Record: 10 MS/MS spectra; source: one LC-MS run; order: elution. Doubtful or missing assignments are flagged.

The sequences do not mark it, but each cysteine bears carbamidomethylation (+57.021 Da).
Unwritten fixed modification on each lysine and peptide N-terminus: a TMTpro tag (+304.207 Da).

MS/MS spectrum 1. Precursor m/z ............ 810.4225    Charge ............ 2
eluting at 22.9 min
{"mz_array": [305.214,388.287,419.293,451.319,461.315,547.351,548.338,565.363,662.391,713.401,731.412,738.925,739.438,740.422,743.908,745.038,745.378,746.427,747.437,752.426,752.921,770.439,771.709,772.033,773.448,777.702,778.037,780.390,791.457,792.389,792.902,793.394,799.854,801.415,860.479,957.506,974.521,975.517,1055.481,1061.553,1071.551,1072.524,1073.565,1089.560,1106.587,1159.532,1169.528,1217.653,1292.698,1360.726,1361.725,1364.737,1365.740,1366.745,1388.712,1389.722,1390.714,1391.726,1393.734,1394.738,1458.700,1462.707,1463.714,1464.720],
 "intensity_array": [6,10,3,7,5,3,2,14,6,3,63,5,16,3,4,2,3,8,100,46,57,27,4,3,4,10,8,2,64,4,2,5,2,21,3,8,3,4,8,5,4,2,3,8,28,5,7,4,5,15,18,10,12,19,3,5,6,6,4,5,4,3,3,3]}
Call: RSNS[+79.9663]PENK [firm, 99%]
Precursor mass error: -1.3 ppm
Share of listed intensity explained: 32%
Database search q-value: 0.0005
Ions assigned: 451.319 = y1 | 565.363 = y2 | 791.457 = y4 | 1159.532 = y7 | 461.315 = b1 | 662.391 = b3 | 1055.481 = b6 | 1169.528 = b7 | 547.351 = y2-H2O | 773.448 = y4-H2O | 860.479 = y5-H3PO4 | 974.521 = y6-H3PO4 | 1061.553 = y7-H3PO4 | 731.412 = b4-H3PO4 | 957.506 = b6-H3PO4 | 1071.551 = b7-H3PO4 | 801.415 = precursor-H2O++ | 305.214 = cleaved tag

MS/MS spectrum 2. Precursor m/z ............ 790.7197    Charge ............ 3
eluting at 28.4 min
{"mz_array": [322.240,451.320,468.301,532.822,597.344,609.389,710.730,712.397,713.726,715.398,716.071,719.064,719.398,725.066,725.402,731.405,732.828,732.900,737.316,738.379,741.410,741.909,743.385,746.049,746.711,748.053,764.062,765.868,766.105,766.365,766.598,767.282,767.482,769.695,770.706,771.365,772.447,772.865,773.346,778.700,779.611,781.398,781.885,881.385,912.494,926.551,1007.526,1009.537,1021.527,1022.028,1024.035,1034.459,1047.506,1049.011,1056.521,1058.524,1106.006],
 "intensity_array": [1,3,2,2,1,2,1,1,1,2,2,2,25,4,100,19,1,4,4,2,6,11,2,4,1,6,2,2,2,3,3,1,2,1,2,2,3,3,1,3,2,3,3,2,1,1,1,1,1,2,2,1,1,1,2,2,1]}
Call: AHS[+79.9663]RSSS[+79.9663]EERGLGTK [speculative, 25%]; or AHSRS[+79.9663]SS[+79.9663]EERGLGTK [speculative, 25%]; or AHSRSS[+79.9663]S[+79.9663]EERGLGTK [speculative, 25%]; or another sequence or form [speculative, 25%]
Localization is not certain.
Ions assigned, taking the likeliest candidate: 451.320 = y1 | 609.389 = y3 | 468.301 = y6++ | 532.822 = y7++ | 597.344 = y8++ | 881.385 = b12++ | 912.494 = b6-H3PO4

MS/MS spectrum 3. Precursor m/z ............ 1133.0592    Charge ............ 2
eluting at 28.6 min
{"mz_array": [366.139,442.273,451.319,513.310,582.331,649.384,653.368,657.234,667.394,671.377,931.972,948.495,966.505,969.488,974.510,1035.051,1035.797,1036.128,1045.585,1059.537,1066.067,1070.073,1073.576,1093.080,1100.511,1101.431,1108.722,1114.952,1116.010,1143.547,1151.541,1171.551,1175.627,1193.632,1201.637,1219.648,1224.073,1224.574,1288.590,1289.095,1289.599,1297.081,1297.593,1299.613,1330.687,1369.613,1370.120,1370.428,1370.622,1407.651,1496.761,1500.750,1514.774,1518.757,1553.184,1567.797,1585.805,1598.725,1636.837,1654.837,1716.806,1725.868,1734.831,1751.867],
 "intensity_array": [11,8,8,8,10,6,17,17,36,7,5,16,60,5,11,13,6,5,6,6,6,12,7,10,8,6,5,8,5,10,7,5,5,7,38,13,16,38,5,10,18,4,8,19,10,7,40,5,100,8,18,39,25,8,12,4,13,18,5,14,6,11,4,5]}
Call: HAS[+79.9663]APSHVQPSDSEK [tentative, 55%]; or HASAPS[+79.9663]HVQPSDSEK [tentative, 40%]
Localization is not certain.
Ions assigned, taking the likeliest candidate: 451.319 = y1 | 667.394 = y3 | 966.505 = y6 | 1193.632 = y8 | 1330.687 = y9 | 1514.774 = y11 | 1585.805 = y12 | 442.273 = b1 | 513.310 = b2 | 1171.551 = b8 | 1299.613 = b9 | 1598.725 = b12 | 649.384 = y3-H2O | 948.495 = y6-H2O | 1175.627 = y8-H2O | 1496.761 = y11-H2O | 1567.797 = y12-H2O | 1654.837 = y13-H3PO4 | 1725.868 = y14-H3PO4 | 582.331 = b3-H3PO4 | 653.368 = b4-H3PO4 | 974.510 = b7-H3PO4 | 1073.576 = b8-H3PO4 | 1201.637 = b9-H3PO4 | 1500.750 = b12-H3PO4

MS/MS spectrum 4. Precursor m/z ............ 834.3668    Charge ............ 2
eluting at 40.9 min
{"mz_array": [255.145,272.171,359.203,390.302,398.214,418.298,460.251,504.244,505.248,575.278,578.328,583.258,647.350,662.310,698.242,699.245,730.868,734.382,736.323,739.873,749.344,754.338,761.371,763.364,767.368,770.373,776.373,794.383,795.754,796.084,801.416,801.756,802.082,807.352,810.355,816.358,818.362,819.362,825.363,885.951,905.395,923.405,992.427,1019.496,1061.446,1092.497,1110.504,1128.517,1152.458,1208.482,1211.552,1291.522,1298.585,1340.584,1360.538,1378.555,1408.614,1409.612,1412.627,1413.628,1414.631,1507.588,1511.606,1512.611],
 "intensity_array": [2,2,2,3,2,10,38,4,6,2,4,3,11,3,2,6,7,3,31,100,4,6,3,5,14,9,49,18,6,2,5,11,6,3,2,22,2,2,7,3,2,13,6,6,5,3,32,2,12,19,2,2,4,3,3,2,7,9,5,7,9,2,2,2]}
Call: LCS[+79.9663]SSSSDTSPR [good, 95%]
Precursor mass error: -0.2 ppm
Share of listed intensity explained: 33%
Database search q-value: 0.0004
Ions assigned: 272.171 = y2 | 359.203 = y3 | 460.251 = y4 | 575.278 = y5 | 662.310 = y6 | 749.344 = y7 | 923.405 = y9 | 418.298 = b1 | 578.328 = b2 | 1208.482 = b8 | 255.145 = y2-NH3 | 818.362 = y8-H2O | 905.395 = y9-H2O | 992.427 = y10-H3PO4 | 1152.458 = y11-H3PO4 | 647.350 = b3-H3PO4 | 734.382 = b4-H3PO4 | 1110.504 = b8-H3PO4 | 1211.552 = b9-H3PO4 | 1291.522 = b9-H2O | 1298.585 = b10-H3PO4 | 1378.555 = b10-H2O | 390.302 = a1 | 825.363 = precursor-H2O++ | 819.362 = y8-H2O isotope

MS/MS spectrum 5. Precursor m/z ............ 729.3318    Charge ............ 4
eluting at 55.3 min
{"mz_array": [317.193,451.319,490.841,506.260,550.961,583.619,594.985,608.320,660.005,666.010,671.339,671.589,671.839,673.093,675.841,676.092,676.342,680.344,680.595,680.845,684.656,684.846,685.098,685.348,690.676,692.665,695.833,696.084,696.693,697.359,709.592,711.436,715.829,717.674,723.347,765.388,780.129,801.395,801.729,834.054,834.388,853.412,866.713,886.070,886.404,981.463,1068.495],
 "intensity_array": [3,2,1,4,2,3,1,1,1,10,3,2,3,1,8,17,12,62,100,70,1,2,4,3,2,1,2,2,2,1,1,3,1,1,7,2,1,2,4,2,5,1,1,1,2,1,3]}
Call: SSEDS[+79.9663]GSRKGS[+79.9663]SSEVFSDAAR [tentative, 40%]; or SSEDS[+79.9663]GS[+79.9663]RKGSSSEVFSDAAR [speculative, 25%]; or SSEDSGS[+79.9663]RKGS[+79.9663]SSEVFSDAAR [speculative, 15%]; or another sequence or form [speculative, 20%]
Localization is not certain.
Ions assigned, taking the likeliest candidate: 317.193 = y3 | 765.388 = y7 | 981.463 = y9 | 1068.495 = y10 | 608.320 = b3 | 723.347 = b4 | 866.713 = b18+++

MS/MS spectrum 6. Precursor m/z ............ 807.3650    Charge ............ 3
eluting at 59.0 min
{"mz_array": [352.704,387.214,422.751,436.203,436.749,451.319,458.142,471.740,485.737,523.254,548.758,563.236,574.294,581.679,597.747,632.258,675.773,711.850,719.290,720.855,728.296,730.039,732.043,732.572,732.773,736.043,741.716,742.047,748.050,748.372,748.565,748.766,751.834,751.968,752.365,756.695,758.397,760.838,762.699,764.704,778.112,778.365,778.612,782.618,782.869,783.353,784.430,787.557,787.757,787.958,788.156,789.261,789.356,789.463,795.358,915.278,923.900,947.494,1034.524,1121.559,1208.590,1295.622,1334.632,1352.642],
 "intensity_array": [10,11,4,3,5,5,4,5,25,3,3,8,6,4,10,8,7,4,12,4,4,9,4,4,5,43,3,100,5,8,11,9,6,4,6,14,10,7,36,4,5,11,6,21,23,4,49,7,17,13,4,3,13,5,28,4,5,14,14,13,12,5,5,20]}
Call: SRSS[+79.9663]S[+79.9663]VGSSSSYPISSAGPR [speculative, 35%]; or S[+79.9663]RSSS[+79.9663]VGSSSSYPISSAGPR [speculative, 30%]; or SRS[+79.9663]SS[+79.9663]VGSSSSYPISSAGPR [speculative, 25%]
Localization is not certain.
Ions assigned, taking the likeliest candidate: 574.294 = y6 | 784.430 = y8 | 947.494 = y9 | 1034.524 = y10 | 1121.559 = y11 | 1208.590 = y12 | 1295.622 = y13 | 1352.642 = y14 | 563.236 = b7++ | 923.900 = b14++ | 1334.632 = y14-H2O | 352.704 = b4-H3PO4++ | 436.203 = b5-H3PO4++ | 485.737 = b6-H3PO4++ | 597.747 = b8-H2O++ | 728.296 = b11-H2O++

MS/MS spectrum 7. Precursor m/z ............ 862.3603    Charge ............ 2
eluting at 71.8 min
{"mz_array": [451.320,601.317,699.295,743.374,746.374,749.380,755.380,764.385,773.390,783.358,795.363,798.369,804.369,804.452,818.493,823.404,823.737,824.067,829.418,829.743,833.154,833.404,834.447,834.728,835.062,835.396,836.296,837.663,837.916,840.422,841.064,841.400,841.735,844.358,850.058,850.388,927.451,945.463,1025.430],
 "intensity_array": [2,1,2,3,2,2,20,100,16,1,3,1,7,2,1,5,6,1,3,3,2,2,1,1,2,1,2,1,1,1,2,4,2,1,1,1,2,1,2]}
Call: S[+79.9663]SFFGDRGSGS[+79.9663]R [speculative, 15%]; or S[+79.9663]SFFGDRGS[+79.9663]GSR [speculative, 15%]; or SS[+79.9663]FFGDRGS[+79.9663]GSR [speculative, 10%]; or SS[+79.9663]FFGDRGSGS[+79.9663]R [speculative, 10%]; or another sequence or form [tentative, 50%]
Localization is not certain.
Ions assigned, taking the likeliest candidate: 699.295 = y6 | 1025.430 = b6 | 601.317 = y6-H3PO4 | 927.451 = b6-H3PO4

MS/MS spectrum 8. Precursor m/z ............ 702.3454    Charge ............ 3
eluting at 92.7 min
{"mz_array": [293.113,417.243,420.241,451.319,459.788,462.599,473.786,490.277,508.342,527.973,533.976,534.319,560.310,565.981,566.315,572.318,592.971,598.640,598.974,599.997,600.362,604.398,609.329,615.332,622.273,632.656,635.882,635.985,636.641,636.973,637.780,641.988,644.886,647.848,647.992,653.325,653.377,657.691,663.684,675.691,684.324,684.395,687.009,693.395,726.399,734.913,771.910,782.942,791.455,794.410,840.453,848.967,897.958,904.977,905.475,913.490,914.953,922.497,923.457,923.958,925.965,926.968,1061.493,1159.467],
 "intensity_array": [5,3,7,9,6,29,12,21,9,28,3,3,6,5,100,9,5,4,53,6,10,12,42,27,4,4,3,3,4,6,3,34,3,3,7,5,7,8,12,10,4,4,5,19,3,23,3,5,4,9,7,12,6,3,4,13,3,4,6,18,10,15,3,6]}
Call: DRGLSIPRADT[+79.9663]LDEY [firm, 99%]
Precursor mass error: -0.9 ppm
Share of listed intensity explained: 20%
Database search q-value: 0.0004
Ions assigned: 1159.467 = y9 | 420.241 = b1 | 417.243 = b5++ | 473.786 = b6++ | 600.362 = b8++ | 635.882 = b9++ | 693.395 = b10++ | 897.958 = b13++ | 293.113 = y2-H2O | 622.273 = y5-H3PO4 | 1061.493 = y9-H3PO4 | 794.410 = y14-H3PO4++ | 684.395 = b10-H2O++ | 734.913 = b11-H3PO4++ | 791.455 = b12-H3PO4++ | 848.967 = b13-H3PO4++ | 913.490 = b14-H3PO4++

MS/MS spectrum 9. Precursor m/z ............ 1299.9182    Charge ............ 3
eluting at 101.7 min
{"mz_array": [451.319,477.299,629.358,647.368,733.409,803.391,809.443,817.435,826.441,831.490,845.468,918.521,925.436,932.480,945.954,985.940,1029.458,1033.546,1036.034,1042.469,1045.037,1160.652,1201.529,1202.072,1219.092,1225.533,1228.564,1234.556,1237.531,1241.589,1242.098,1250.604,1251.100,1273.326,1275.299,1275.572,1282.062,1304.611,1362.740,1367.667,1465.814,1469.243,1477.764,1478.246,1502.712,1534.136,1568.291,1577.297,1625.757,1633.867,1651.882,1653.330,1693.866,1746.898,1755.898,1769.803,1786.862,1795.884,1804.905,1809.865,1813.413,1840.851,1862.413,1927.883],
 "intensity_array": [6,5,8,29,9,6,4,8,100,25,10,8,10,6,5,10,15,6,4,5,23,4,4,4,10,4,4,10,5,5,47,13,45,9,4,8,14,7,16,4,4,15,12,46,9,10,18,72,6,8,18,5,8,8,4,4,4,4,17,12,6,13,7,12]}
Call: ALSEEM[+15.9949]GDTLEEGSASPTS[+79.9663]PDCSLDSPGPEK [fair, 70%]; or ALSEEM[+15.9949]GDTLEEGSASPT[+79.9663]SPDCSLDSPGPEK [speculative, 10%]; or ALSEEM[+15.9949]GDTLEEGSAS[+79.9663]PTSPDCSLDSPGPEK [speculative, 5%]; or another sequence or form [speculative, 15%]
Localization is not certain.
Ions assigned, taking the likeliest candidate: 451.319 = y1 | 831.490 = y5 | 918.521 = y6 | 1033.546 = y7 | 803.391 = y12++ | 985.940 = y15++ | 1029.458 = y16++ | 1201.529 = y20++ | 1367.667 = b10 | 1625.757 = b12 | 1769.803 = b14 | 1840.851 = b15 | 1927.883 = b16

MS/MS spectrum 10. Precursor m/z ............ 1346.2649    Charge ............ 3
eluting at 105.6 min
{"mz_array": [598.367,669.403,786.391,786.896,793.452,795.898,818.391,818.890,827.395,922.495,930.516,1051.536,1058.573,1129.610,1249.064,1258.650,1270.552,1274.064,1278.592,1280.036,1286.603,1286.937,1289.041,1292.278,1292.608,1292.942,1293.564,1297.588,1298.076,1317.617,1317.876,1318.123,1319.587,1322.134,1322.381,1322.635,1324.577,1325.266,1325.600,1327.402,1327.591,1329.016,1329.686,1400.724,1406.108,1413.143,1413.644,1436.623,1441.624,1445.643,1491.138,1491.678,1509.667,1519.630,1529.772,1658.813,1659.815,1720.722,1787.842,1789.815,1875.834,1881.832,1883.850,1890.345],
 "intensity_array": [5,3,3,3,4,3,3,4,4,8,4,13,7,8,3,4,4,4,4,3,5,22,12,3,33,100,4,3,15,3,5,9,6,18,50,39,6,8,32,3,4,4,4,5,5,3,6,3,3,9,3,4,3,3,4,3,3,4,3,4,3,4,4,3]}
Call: GVNFAEEPM[+15.9949]RS[+79.9663]DSENGEEEEAAEAGAFNAPVINR [tentative, 45%]; or GVNFAEEPM[+15.9949]RSDS[+79.9663]ENGEEEEAAEAGAFNAPVINR [tentative, 45%]
Localization is not certain.
Ions assigned, taking the likeliest candidate: 598.367 = y5 | 669.403 = y6 | 930.516 = y8 | 1058.573 = y10 | 1129.610 = y11 | 1258.650 = y12 | 1329.686 = y13 | 1400.724 = y14 | 1529.772 = y15 | 1658.813 = y16 | 1787.842 = y17 | 793.452 = b5 | 922.495 = b6 | 1051.536 = b7 | 1278.592 = b9-NH3 | 818.391 = b12-H3PO4++ | 818.890 = b12-H3PO4++ isotope | 1659.815 = y16 isotope

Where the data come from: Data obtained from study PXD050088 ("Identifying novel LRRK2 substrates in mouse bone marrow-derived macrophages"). Biological source: Mus musculus. Recorded for this sample: material: bone marrow-derived macrophages. Digest: trypsin. The instrument was Orbitrap Eclipse, and the fragmentation method was CID.